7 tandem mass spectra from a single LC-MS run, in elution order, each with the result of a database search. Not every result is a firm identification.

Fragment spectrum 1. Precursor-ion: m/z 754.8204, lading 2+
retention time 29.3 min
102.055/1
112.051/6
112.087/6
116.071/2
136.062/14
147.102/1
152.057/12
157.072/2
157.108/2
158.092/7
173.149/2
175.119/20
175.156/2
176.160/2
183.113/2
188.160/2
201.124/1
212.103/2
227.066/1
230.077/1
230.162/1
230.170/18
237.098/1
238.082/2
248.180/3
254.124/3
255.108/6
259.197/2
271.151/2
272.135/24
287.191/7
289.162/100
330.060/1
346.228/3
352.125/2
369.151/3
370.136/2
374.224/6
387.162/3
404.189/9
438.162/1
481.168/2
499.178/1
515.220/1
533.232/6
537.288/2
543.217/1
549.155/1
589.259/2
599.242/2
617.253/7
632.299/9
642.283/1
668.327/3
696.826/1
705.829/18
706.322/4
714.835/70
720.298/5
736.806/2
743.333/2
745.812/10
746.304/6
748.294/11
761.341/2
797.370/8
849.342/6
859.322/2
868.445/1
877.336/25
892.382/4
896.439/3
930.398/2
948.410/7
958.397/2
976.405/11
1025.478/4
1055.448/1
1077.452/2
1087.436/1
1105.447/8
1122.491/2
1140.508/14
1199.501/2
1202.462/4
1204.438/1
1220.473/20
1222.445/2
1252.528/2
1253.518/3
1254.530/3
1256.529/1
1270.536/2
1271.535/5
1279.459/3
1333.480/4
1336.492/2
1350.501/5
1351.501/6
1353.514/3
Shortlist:
* (tmt)-GSY(ph)MEVEDNR, firm
Calculated monoisotopic mass: 1507.6217 Da | Cleavages seen: 9 of 9 | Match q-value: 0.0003 | From protein: Aquaporin-4 (AQP4, P55087) | Neutral mass: 1507.626 Da | Order not shown by the fragments: none
Identified fragments:
289.162 → y2
877.336 → b5
272.135 → y2-NH3
1220.473 → b8
175.119 → y1
705.829 → precursor-H3PO4^2
230.170 → intact tag
976.405 → b6
748.294 → b4
745.812 → precursor-H2O^2
632.299 → y5
404.189 → y3
1105.447 → b7
287.191 → b1
158.092 → y1-NH3
617.253 → b3
948.410 → a6
374.224 → b2
849.342 → a5
746.304 → precursor-NH3^2
533.232 → y4
112.087 → immonium R-NH3
720.298 → a4
892.382 → y7
1202.462 → b8-H2O
387.162 → y3-NH3
346.228 → a2
259.197 → a1
1222.445 → y9
271.151 → y2-H2O
599.242 → b3-H2O
589.259 → a3
859.322 → b5-H2O
761.341 → y6
743.333 → y6-H2O
958.397 → b6-H2O
1077.452 → a7
157.108 → y1-H2O
515.220 → y4-H2O
230.077 → internal DN
102.055 → immonium E
1087.436 → b7-H2O
1204.438 → y9-H2O

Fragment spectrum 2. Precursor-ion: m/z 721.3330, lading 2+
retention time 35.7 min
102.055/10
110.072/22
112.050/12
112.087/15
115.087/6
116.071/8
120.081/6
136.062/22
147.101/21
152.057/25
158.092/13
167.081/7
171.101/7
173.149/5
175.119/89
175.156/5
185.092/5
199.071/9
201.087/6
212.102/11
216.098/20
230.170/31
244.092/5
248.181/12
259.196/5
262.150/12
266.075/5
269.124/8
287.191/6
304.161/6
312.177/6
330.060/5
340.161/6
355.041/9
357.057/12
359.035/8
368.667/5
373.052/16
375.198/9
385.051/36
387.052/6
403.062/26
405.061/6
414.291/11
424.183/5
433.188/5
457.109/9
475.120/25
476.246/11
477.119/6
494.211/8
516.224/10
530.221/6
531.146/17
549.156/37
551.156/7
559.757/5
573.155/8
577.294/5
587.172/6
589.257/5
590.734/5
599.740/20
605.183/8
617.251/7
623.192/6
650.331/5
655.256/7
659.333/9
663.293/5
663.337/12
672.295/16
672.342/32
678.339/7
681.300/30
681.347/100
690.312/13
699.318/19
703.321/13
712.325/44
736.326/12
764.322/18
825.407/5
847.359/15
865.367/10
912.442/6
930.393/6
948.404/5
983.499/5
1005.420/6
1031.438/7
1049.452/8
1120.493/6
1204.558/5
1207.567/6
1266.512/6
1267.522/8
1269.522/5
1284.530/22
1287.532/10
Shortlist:
* (tmt)-GY(ph)SFTTTAER, firm
Calculated monoisotopic mass: 1440.6489 Da | Cleavages seen: 9 of 9 | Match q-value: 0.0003 | Neutral mass: 1440.651 Da | Order not shown by the fragments: none
Identified fragments:
175.119 → y1
712.325 → precursor-H2O^2
672.342 → precursor-H3PO4^2
230.170 → intact tag
764.322 → b4
847.359 → b5-H2O
112.087 → immonium R-NH3
158.092 → y1-NH3
736.326 → a4
476.246 → y4
865.367 → b5
102.055 → immonium E
375.198 → y3
1049.452 → b7-H2O
678.339 → y6
617.251 → b3
1120.493 → b8-H2O
304.161 → y2
287.191 → b1
120.081 → immonium F
530.221 → b2
912.442 → y8
259.196 → a1
948.404 → b6-H2O
577.294 → y5
825.407 → y7
589.257 → a3

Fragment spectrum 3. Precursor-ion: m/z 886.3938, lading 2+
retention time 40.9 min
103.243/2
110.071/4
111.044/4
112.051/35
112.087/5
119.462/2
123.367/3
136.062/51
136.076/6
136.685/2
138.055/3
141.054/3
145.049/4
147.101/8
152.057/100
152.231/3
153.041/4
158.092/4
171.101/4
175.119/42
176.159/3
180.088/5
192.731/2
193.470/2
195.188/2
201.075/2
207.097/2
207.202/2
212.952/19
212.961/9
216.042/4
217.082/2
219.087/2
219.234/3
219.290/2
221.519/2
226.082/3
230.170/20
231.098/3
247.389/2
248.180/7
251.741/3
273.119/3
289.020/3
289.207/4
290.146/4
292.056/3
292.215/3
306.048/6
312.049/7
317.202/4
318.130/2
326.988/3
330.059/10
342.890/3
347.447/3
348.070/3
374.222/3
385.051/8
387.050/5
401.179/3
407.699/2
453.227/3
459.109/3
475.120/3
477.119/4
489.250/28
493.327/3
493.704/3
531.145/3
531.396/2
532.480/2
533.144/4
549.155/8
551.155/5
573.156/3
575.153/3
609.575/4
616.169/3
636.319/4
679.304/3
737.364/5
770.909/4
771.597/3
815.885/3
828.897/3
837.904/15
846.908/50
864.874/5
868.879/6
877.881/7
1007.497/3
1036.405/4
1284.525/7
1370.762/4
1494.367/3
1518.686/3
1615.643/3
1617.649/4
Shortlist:
* (tmt)-SGDFTTSSY(ph)VQDR, speculative
* (tmt)-SGDFTTS(ph)SYVQDR, speculative
* (tmt)-SGDFTT(ph)SSYVQDR, speculative
* (tmt)-SGDFTTSS(ph)YVQDR, speculative
The site of the modification is ambiguous.
From protein: E3 ubiquitin-protein ligase MARCHF7 (MARCHF7, Q9H992) | Neutral mass: 1770.773 Da
Identified fragments (best match):
175.119 → y1
489.250 → b3
230.170 → intact tag
877.881 → precursor-NH3^2
136.076 → immonium Y
737.364 → b5
112.087 → immonium R-NH3
290.146 → y2
289.207 → a1
636.319 → b4
216.042 → immonium Y(ph)
158.092 → y1-NH3
317.202 → b1
401.179 → y3-NH3
374.222 → b2
273.119 → y2-NH3

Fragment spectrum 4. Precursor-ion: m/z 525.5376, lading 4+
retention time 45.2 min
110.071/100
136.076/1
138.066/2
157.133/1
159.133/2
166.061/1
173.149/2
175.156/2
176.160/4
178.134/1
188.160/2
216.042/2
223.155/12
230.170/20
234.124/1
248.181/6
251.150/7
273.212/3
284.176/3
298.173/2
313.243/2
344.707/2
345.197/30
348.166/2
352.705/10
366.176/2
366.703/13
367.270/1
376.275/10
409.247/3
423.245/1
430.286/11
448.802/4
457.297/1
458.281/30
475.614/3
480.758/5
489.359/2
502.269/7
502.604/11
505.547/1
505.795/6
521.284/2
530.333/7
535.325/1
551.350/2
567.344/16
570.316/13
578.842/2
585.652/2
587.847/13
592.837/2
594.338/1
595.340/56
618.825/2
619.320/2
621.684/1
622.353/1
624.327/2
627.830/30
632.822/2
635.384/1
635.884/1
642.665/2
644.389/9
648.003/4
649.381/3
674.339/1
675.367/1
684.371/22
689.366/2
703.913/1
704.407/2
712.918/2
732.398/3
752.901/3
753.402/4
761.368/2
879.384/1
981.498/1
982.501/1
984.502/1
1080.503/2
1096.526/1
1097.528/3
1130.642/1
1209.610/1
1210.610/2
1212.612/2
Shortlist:
* (tmt)-DIHHIDY(ph)YK(tmt)K(tmt), good
* (tmt)-DIHHIDYY(ph)K(tmt)K(tmt), speculative
The site of the modification is ambiguous.
Calculated monoisotopic mass: 2098.1221 Da | Cleavages seen: 9 of 9 | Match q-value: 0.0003 | From protein: Fibroblast growth factor receptor 1 (FGFR1, P11362) | Neutral mass: 2098.121 Da | Order not shown by the fragments: none
Identified fragments (best match):
110.071 → immonium H
595.340 → b3
345.197 → b1
458.281 → b2
627.830 → y5^2
684.371 → y6^2
230.170 → intact tag
567.344 → a3
366.703 → b4^2
570.316 → y4^2
223.155 → internal IH-CO
430.286 → a2
502.604 → y7^3 isotope
376.275 → y1
251.150 → internal IH
502.269 → y7^3
480.758 → b6^2
448.802 → y3^2
753.402 → y7^2 isotope
752.901 → y7^2
732.398 → b4
618.825 → y5-H2O^2
521.284 → precursor-NH3^4
366.176 → internal HID
619.320 → y5-NH3^2
704.407 → a4
298.173 → b3^2
216.042 → immonium Y(ph)
585.652 → y9^3
136.076 → immonium Y
423.245 → b5^2
367.270 → y2^2
675.367 → y6-H2O^2
879.384 → internal DY(ph)YK(tmt)

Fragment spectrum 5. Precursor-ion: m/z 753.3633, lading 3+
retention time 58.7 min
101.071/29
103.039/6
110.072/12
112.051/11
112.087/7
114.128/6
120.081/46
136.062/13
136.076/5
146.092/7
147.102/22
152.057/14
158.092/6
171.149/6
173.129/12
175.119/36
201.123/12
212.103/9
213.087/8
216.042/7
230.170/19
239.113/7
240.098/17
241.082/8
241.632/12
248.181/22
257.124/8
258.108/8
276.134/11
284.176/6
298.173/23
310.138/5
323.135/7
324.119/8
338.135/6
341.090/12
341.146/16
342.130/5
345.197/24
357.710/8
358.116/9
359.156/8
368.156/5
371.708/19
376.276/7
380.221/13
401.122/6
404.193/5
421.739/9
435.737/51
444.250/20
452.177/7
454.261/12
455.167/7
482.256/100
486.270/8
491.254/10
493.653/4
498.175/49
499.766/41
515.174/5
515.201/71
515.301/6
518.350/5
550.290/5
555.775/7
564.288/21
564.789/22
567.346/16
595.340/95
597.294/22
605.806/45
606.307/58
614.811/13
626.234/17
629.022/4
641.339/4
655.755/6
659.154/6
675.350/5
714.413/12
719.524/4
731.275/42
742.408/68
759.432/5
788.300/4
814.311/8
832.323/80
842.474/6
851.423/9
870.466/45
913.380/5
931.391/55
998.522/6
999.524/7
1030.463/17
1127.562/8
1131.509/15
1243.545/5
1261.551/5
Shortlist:
* (tmt)-DHLFQQETVVTSEPY(ph)R, firm
Calculated monoisotopic mass: 2257.0619 Da | Cleavages seen: 13 of 15 | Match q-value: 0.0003 | From protein: Sprouty-related, EVH1 domain-containing protein 1 (SPRED1, Q7Z699) | Neutral mass: 2257.068 Da | Order not shown by the fragments: S12-E13, P14-Y15
Identified fragments:
482.256 → b2
595.340 → b3
832.323 → y6
515.201 → y3
742.408 → b4
606.307 → b8-H2O^2 isotope
931.391 → y7
435.737 → b5^2
498.175 → y3-NH3
120.081 → immonium F
605.806 → b8-H2O^2
870.466 → b5
731.275 → y5
499.766 → b6^2
175.119 → y1
101.071 → immonium Q
345.197 → b1
298.173 → b3^2
564.789 → b7^2 isotope
564.288 → b7^2
230.170 → intact tag
371.708 → b4^2
626.234 → y4-H2O
1030.463 → y8
240.098 → internal QE-H2O
341.146 → internal QET-H2O
567.346 → a3
1131.509 → y9
614.811 → b8^2
714.413 → a4
201.123 → internal TV
110.072 → immonium H
173.129 → internal TV-CO
341.090 → internal PY(ph)
454.261 → a2
241.632 → b2^2
276.134 → internal FQ
491.254 → b6-NH3^2
257.124 → internal QQ
1127.562 → b7
359.156 → internal QET
258.108 → internal QE
814.311 → y6-H2O
555.775 → b7-NH3^2
112.087 → immonium R-NH3
999.524 → b6 isotope
216.042 → immonium Y(ph)
842.474 → a5
158.092 → y1-NH3
998.522 → b6
401.122 → y2-NH3
913.380 → y7-H2O
404.193 → internal FQQ
136.076 → immonium Y

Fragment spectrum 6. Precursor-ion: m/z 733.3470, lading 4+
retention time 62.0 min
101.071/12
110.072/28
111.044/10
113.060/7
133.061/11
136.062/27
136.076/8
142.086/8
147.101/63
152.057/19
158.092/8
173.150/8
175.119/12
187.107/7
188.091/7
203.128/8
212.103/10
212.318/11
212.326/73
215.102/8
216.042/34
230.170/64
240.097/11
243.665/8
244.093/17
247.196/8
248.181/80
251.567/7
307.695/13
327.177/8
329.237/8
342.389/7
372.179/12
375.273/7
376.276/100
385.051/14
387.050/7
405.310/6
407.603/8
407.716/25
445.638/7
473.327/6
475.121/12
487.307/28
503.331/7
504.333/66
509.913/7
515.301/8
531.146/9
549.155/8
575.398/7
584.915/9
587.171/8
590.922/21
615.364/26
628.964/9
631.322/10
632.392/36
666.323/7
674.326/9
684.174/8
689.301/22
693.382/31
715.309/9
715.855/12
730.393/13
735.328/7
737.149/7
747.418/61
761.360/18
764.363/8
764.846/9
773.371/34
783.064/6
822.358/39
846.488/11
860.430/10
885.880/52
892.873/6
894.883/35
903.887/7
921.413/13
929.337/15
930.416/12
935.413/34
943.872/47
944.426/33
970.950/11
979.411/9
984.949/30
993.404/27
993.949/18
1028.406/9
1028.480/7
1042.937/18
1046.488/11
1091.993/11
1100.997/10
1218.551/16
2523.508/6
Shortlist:
* (tmt)-S(ph)SGSGSSVADERVDY(ph)VVVDQQK(tmt), speculative
* (tmt)-SSGS(ph)GSSVADERVDY(ph)VVVDQQK(tmt), speculative
* (tmt)-SS(ph)GSGSSVADERVDY(ph)VVVDQQK(tmt), speculative
* (tmt)-SSGSGS(ph)SVADERVDY(ph)VVVDQQK(tmt), speculative
The site of the modification is ambiguous.
From protein: GRB2-associated-binding protein 1 (GAB1, Q13480) | Neutral mass: 2929.359 Da
Identified fragments (best match):
376.276 → y1
504.333 → y2
230.170 → intact tag
747.418 → y4
943.872 → b15^2
822.358 → b14^2
632.392 → y3
894.883 → b15-H3PO4^2
773.371 → b14-H3PO4^2
216.042 → immonium Y(ph)
944.426 → b16-H3PO4^2
487.307 → y2-NH3
993.404 → b16^2
615.364 → y3-NH3
761.360 → b7-H3PO4
993.949 → b17-H3PO4^2
1042.937 → b17^2
730.393 → y4-NH3
715.855 → b13-H3PO4^2
101.071 → immonium Q
1046.488 → b10-H3PO4
846.488 → y5
860.430 → b8-H3PO4
1100.997 → b19-H3PO4^2
764.846 → b13^2
715.309 → b12^2
674.326 → b6-H3PO4
136.076 → immonium Y
666.323 → b12-H3PO4^2

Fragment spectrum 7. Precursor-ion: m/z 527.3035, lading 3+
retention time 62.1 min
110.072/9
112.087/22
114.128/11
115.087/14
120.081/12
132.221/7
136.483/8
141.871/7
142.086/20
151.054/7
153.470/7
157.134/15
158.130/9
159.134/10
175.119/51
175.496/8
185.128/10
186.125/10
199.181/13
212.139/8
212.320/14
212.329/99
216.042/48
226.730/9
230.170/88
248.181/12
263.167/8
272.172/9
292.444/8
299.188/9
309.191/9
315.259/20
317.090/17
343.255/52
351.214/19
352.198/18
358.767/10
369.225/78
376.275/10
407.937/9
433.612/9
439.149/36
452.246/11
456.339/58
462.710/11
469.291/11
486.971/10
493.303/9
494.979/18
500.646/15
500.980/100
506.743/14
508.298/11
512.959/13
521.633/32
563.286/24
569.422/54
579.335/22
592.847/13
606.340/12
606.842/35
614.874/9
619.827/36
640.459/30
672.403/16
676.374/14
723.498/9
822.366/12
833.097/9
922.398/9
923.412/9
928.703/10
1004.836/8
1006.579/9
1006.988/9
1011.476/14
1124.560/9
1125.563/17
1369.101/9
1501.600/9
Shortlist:
* (tmt)-LLLATY(ph)ARPPR, firm
Calculated monoisotopic mass: 1578.8850 Da | Cleavages seen: 8 of 10 | From protein: Epithelial discoidin domain-containing receptor 1 (DDR1, Q08345) | Neutral mass: 1578.889 Da | Order not shown by the fragments: T5-A7
Identified fragments:
230.170 → intact tag
369.225 → y3
456.339 → b2
569.422 → b3
343.255 → b1
175.119 → y1
216.042 → immonium Y(ph)
640.459 → b4
112.087 → immonium R-NH3
579.335 → y5-NH3
315.259 → a1
351.214 → y3-H2O
352.198 → y3-NH3
1011.476 → y8
606.340 → b8^2
822.366 → y6-NH3
508.298 → y4-NH3
272.172 → y2
723.498 → b5-H2O
1124.560 → y9
923.412 → y7-NH3
263.167 → y4^2

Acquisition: Species: Homo sapiens. The study characterises how the WEE1 inhibitor AZD1775 changes tyrosine and motif-specific serine/threonine phosphorylation in glioblastoma patient-derived xenograft lines. Tumour tissue samples were TMT-labelled and multiplexed, then phosphopeptides were enriched and measured by LC-MS/MS, so each run holds several treatment conditions. Conditions of this sample: strain: patient-derived xenograft line GBM84; material: glioblastoma xenograft tumour tissue; health: glioblastoma; method: TMT6plex labelling. Proteins were digested with trypsin. Dissociation method: HCD.